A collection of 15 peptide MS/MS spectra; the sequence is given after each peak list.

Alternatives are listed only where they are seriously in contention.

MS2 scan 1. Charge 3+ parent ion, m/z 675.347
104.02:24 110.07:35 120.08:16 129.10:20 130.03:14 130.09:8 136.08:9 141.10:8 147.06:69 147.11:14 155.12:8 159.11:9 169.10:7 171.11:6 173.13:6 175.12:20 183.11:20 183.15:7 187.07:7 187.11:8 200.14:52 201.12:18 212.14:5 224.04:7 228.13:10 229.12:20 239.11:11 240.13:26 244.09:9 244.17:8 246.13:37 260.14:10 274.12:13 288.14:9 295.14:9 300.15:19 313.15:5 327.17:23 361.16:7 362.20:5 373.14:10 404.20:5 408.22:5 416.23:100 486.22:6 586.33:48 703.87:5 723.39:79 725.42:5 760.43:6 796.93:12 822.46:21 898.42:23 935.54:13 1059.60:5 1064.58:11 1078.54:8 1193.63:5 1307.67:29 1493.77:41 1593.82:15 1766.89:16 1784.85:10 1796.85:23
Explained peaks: {"y1 +R": 175.12, "y4 +PGS": 416.23, "y6 +GI": 586.33, "y7 +H": 723.39, "y7²⁺": 362.20, "y8 +V": 822.46, "y9 +L": 935.54, "y10 +E": 1064.58, "y11 +E": 1193.63, "y12 +N": 1307.67, "y13²⁺ +V": 703.87, "y14 +S": 1493.77, "y15²⁺ +V": 796.93, "y16 +C[+71.0371]": 1766.89, "b3-H2O": 240.13, "int(VS-CO)": 159.11, "int(VS-H2O)": 169.10, "int(GI)": 171.11, "int(SI-CO)": 173.13, "int(SI-H2O)": 183.11, "int(VS)": 187.11, "int(SI)": 201.12, "int(NE)": 244.09, "int(C[+71.0371]V-CO)": 246.13, "int(IC[+71.0371]-CO)": 260.14, "int(C[+71.0371]V)": 274.12, "int(IC[+71.0371])": 288.14, "int(C[+71.0371]VS)": 361.16, "int(NEE)": 373.14, "int(NEEL)": 486.22, "imm H": 110.07}
Rank 1: GSIC[+71.0371]VSVNEELVHGIPGSR, probable
Protein's organism: Bacillus subtilis

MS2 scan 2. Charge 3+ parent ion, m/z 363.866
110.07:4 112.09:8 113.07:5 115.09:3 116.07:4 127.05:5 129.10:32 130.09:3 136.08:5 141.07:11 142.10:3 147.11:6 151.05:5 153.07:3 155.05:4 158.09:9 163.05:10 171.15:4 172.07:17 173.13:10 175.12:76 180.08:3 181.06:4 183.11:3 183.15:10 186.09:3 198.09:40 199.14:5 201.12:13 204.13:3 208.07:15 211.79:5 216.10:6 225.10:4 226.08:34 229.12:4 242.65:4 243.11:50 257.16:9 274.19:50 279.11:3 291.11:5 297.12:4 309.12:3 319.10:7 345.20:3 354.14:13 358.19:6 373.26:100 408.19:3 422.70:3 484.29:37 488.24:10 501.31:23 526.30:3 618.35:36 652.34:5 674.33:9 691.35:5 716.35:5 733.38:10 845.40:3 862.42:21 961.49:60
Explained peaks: {"y1 +R": 175.12, "y4 +IC[+71.0371]R": 618.35, "y5 +D": 733.38, "y6 +E": 862.42, "y7 +V": 961.49, "y1-NH3": 158.09, "y3-NH3": 488.24, "y5-NH3": 716.35, "y6-NH3": 845.40, "y6-H2O²⁺": 422.70, "precursor-NH3³⁺": 358.19, "imm R-NH3": 112.09}
Rank 1: KVEDIC[+71.0371]RR, probable
Protein's organism: Bacillus subtilis

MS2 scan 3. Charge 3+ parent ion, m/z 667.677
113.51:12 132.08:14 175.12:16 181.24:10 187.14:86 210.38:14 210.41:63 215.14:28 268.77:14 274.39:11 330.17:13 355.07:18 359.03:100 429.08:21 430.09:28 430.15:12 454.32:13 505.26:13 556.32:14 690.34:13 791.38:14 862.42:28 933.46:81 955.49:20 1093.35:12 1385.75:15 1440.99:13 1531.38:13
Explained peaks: {"y1 +R": 175.12, "y4 +AQM": 505.26, "y6 +NA": 690.34, "y7 +T": 791.38, "y8 +A": 862.42, "y9 +A": 933.46, "b3 +LSE": 330.17, "b9": 955.49}
Rank 1: LSELQAANQIAATNAAQMR, probable
Bonds covered: 8 of 18
Protein's organism: Bacillus subtilis

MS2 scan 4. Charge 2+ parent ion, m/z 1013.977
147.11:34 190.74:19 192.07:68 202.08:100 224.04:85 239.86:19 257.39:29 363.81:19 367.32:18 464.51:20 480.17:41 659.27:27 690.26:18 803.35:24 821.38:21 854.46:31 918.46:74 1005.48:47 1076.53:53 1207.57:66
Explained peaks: {"y1 +K": 147.11, "y8": 918.46, "y10 +AS": 1076.53, "y11 +M": 1207.57, "b2 +SN": 202.08, "b4 +YD": 480.17, "y8-CH4SO": 854.46, "b7-NH3": 803.35, "int(PGDEM[Oxidation]L)": 659.27}
Rank 1: SNYDLNLMASPGDEM[Oxidation]LIK, probable
Bonds covered: 6 of 17
Protein's organism: Bacillus subtilis

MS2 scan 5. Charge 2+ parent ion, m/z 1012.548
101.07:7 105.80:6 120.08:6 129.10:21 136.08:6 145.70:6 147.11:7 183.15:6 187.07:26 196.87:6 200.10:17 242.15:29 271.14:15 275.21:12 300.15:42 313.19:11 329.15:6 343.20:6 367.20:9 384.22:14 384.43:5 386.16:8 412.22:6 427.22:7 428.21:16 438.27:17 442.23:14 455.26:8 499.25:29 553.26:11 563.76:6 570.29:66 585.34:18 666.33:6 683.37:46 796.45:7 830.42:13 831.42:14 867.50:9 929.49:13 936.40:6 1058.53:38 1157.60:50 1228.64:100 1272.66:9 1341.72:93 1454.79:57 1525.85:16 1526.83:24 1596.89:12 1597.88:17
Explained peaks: {"y1 +K": 147.11, "y2 +K": 275.21, "y3 +Y": 438.27, "y4 +F": 585.34, "y6 +C[+71.0371]A": 830.42, "y7 +V": 929.49, "y8 +E": 1058.53, "y9 +V": 1157.60, "y10 +A": 1228.64, "y11 +L": 1341.72, "y12 +L": 1454.79, "y13 +A": 1525.85, "y14 +A": 1596.89, "b2 +DA": 187.07, "b3 +I": 300.15, "b4 +Q": 428.21, "b5 +A": 499.25, "b6 +A": 570.29, "b7 +L": 683.37, "b8 +L": 796.45, "b9 +A": 867.50, "y1-H2O": 129.10, "b6-NH3": 553.26, "int(QA)": 200.10, "int(IQ)": 242.15, "int(QAA)": 271.14, "int(AIQ)": 313.19, "int(AIQA)": 384.22, "imm Q": 101.07, "imm F": 120.08, "imm Y": 136.08, "y6+i": 831.42}
Rank 1: DAIQAALLAVEVC[+71.0371]AFYKK, probable
Protein's organism: Bacillus subtilis

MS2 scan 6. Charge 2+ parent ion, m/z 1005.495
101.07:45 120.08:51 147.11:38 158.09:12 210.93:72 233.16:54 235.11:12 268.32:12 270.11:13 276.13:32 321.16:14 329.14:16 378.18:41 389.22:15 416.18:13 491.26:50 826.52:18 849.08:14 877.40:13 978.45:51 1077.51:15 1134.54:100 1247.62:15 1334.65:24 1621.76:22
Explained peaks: {"y1 +K": 147.11, "y2 +C[+71.0371]": 321.16, "y3 +G": 378.18, "y4 +I": 491.26, "y7 +EEQ": 877.40, "y8 +T": 978.45, "y9 +V": 1077.51, "y10 +G": 1134.54, "y11 +L": 1247.62, "y12 +S": 1334.65, "y15 +GTE": 1621.76, "b3 +IFQ": 389.22, "a2": 233.16, "int(FQ)": 276.13, "imm Q": 101.07, "imm F": 120.08}
Rank 1: IFQGTESLGVTEEQIGC[+71.0371]K, probable
Protein's organism: Bacillus subtilis

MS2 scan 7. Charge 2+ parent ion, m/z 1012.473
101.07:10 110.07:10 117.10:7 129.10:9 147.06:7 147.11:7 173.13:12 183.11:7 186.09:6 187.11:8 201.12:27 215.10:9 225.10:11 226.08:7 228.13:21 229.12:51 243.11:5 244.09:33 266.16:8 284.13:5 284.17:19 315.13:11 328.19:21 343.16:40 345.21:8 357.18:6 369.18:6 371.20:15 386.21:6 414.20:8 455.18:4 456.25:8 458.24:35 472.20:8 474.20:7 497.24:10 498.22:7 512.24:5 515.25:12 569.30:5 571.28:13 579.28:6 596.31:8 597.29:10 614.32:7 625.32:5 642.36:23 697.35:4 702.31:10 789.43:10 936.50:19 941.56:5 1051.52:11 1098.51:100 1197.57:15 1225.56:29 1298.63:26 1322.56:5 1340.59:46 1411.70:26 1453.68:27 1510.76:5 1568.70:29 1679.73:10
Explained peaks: {"y1 +K": 147.11, "y2 +H": 284.17, "y3 +S": 371.20, "y4 +S": 458.24, "y6 +AL": 642.36, "y7 +F": 789.43, "y8 +F": 936.50, "y9 +D": 1051.52, "y10 +C[+71.0371]": 1225.56, "y11 +D": 1340.59, "y12 +L": 1453.68, "y13 +D": 1568.70, "b2 +ID": 229.12, "b3 +V": 328.19, "b4 +Q": 456.25, "b5 +D": 571.28, "y1-H2O": 129.10, "y2-H2O": 266.16, "y11-H2O": 1322.56, "y14-NH3": 1679.73, "a2": 201.12, "int(DV-CO)": 187.11, "int(DV)": 215.10, "int(SH)": 225.10, "int(VQ)": 228.13, "int(QD)": 244.09, "int(DVQ)": 343.16, "int(QDL)": 357.18, "int(QDLD)": 472.20, "imm Q": 101.07, "imm H": 110.07}
Rank 1: IDVQDLDC[+71.0371]DFFALSSHK, probable
Protein's organism: Bacillus subtilis

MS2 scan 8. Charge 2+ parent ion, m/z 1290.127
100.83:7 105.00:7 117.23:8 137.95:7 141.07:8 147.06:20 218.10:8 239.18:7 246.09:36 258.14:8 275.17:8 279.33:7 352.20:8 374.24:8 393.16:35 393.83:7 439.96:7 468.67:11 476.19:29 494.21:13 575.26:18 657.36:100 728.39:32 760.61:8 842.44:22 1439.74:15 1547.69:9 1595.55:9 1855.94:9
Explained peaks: {"y2 +QK": 275.17, "y3 +V": 374.24, "y6 +PAD": 657.36, "y7 +A": 728.39, "y8 +N": 842.44, "y13": 1439.74, "y17": 1855.94, "b2 +C[+71.0371]A": 246.09, "b3 +F": 393.16, "b4 +T": 494.21, "y2-NH3": 258.14, "b4-H2O": 476.19, "b5-H2O": 575.26, "a1": 147.06, "a2": 218.10}
Rank 1: C[+71.0371]AFTVMTDSLLDQLQNAPADVQK, probable
Protein's organism: Bacillus subtilis

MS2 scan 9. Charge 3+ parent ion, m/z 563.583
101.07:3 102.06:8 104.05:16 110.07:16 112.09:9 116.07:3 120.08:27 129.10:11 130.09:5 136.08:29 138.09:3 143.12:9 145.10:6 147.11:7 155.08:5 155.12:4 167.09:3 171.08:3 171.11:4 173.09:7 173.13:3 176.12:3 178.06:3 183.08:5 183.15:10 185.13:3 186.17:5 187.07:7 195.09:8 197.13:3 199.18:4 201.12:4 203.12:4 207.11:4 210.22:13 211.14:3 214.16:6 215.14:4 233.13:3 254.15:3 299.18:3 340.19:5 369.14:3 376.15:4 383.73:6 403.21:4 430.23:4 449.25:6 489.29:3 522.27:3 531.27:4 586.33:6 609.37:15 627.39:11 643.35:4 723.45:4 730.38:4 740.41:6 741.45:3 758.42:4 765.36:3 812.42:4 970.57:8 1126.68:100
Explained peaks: {"y4": 403.21, "y5 +Q": 531.27, "y7 +SF": 765.36, "b2 +TA": 173.09, "b2-H2O": 155.08, "b3-H2O": 254.15, "a2": 145.10, "imm Q": 101.07, "imm E": 102.06, "imm R-NH3": 112.09, "imm F": 120.08, "imm Y": 136.08}
Rank 1: TAVDC[+71.0371]AYESFQNGGR, probable
Protein's organism: Bacillus subtilis

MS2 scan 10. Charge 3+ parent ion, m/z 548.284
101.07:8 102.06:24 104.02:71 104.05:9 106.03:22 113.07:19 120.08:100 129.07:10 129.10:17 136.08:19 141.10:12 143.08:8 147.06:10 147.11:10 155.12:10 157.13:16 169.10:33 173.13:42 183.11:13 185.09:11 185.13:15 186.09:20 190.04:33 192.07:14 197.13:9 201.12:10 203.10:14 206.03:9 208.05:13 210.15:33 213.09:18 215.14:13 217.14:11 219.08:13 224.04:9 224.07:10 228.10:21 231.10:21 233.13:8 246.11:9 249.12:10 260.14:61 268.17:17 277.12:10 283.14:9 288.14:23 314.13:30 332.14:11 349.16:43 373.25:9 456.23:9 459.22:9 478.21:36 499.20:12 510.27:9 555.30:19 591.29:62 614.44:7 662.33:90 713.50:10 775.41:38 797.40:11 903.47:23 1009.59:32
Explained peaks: {"y2 +C[+71.0371]R": 349.16, "y3 +E": 478.21, "y4 +I": 591.29, "y5 +A": 662.33, "y6 +L": 775.41, "y8 +GA": 903.47, "b2 +C[+71.0371]L": 288.14, "b4 +PA": 456.23, "b5 +V": 555.30, "b8 +GQG": 797.40, "y2-NH3": 332.14, "y3-NH3²⁺": 231.10, "a1": 147.06, "a2": 260.14, "int(PAV)": 268.17, "int(PAVGQG)": 510.27, "imm Q": 101.07, "imm E": 102.06}
Rank 1: C[+71.0371]LPAVGQGALAIEC[+71.0371]R, probable
Protein's organism: Bacillus subtilis

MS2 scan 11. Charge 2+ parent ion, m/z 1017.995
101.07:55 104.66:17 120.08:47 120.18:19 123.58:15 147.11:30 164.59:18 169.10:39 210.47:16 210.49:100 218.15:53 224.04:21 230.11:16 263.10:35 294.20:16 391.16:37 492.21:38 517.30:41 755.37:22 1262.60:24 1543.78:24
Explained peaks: {"y1 +K": 147.11, "y2 +A": 218.15, "y5 +GEI": 517.30, "y11": 1262.60, "y14 +PAL": 1543.78, "b2 +FD": 263.10, "b3 +Q": 391.16, "b4 +T": 492.21, "b7-H2O": 755.37, "int(PA)": 169.10, "int(QT)": 230.11, "imm Q": 101.07, "imm F": 120.08}
Rank 1: FDQTPALNQTC[+71.0371]DIGEIAK, probable
Protein's organism: Bacillus subtilis

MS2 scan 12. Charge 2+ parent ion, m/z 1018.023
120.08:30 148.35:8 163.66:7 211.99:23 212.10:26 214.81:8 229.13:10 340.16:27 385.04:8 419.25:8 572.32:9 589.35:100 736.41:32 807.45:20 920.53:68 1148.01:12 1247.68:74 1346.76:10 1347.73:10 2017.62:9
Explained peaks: {"y5": 589.35, "y6 +F": 736.41, "y7 +A": 807.45, "y8 +L": 920.53, "y11 +NNV": 1247.68, "y12 +V": 1346.76, "y5-NH3": 572.32, "int(PN)": 212.10, "int(PNQ)": 340.16, "imm F": 120.08}
Rank 1: SDFPNQVNNVLAFPGIFR, probable
Bonds covered: 6 of 17
Protein's organism: Bacillus subtilis

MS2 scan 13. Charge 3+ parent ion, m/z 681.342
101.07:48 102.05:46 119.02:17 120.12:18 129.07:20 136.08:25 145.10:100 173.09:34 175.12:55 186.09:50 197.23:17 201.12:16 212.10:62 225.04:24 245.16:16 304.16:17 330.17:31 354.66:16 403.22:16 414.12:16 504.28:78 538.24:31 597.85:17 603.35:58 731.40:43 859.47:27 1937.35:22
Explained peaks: {"y1 +R": 175.12, "y2 +E": 304.16, "y3 +V": 403.22, "y4 +T": 504.28, "y5 +V": 603.35, "y6 +Q": 731.40, "y7 +Q": 859.47, "b5-H2O": 538.24, "a1": 102.05, "int(GQ)": 186.09, "int(VT)": 201.12, "int(TLD)": 330.17, "imm Q": 101.07}
Rank 1: EPTLDEALEGQQQVTVER, probable
Bonds covered: 7 of 17
Protein's organism: Bacillus subtilis

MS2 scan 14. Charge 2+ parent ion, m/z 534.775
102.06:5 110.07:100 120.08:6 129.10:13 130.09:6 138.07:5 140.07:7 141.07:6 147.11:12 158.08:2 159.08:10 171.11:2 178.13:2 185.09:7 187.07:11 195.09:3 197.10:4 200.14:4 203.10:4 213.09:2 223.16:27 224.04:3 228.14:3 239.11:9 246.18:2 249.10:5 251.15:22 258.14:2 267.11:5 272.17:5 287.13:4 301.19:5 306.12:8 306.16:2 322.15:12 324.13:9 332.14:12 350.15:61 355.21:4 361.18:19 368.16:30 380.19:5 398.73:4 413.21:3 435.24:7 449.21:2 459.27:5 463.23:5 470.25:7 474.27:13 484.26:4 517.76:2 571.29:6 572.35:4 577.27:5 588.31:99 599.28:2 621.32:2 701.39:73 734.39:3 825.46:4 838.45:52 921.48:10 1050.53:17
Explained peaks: {"y3 +GRE": 361.18, "y4 +L": 474.27, "y5 +N": 588.31, "y6 +I": 701.39, "y7 +H": 838.45, "y8²⁺ +T": 470.25, "b3 +ETH": 368.16, "b8": 921.48, "y2-NH3": 287.13, "y5-NH3": 571.29, "b2-H2O": 213.09, "b3-H2O": 350.15, "b4-H2O": 463.23, "b5-H2O": 577.27, "a1": 102.06, "a2": 203.10, "int(LG)": 171.11, "int(IN-CO)": 200.14, "int(HI-CO)": 223.16, "int(IN)": 228.14, "int(TH)": 239.11, "int(HI)": 251.15, "imm H": 110.07}
Rank 1: ETHINLGRE, confident
Bonds covered: 7 of 8
Protein's organism: Bacillus subtilis

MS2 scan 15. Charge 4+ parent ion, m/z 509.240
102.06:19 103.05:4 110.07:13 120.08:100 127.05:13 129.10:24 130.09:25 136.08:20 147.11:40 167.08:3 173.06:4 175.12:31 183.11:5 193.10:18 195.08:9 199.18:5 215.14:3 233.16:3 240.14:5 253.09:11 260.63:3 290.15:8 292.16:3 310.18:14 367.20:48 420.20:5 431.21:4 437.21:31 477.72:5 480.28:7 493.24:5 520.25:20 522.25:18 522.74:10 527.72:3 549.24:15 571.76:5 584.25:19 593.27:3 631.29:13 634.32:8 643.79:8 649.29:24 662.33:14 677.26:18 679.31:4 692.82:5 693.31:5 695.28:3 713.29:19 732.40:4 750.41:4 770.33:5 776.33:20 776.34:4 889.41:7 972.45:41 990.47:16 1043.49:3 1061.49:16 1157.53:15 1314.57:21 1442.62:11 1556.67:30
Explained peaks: {"y1 +R": 175.12, "y2 +D": 290.15, "y3 +F": 437.21, "y4 +M[Oxidation]": 584.25, "y5 +E": 713.29, "y8²⁺ +AFI": 522.74, "b2 +DH": 253.09, "b2²⁺": 127.05, "b6": 677.26, "b7 +V": 776.33, "b8 +I": 889.41, "b9 +T": 990.47, "b10 +A": 1061.49, "y4-CH4SO": 520.25, "y5-CH4SO": 649.29, "y5-H2O": 695.28, "b9-H2O": 972.45, "b10-H2O": 1043.49, "b10-H2O²⁺": 522.25, "precursor-CH4SO⁴⁺": 493.24, "int(IT)": 215.14, "imm E": 102.06, "imm H": 110.07, "imm F": 120.08}
Rank 1: DHTADHVITAFIEM[Oxidation]FDR, confident
Bonds covered: 11 of 16
Protein's organism: Bacillus subtilis

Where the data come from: The analysed material came from Bacillus subtilis subsp. subtilis str. 168. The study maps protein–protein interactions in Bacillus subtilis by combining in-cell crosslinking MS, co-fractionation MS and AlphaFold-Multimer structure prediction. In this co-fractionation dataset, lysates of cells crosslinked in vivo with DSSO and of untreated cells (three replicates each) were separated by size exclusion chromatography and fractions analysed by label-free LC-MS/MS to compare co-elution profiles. Protein digestion was performed with trypsin. The experiment used Q Exactive as its mass spectrometer.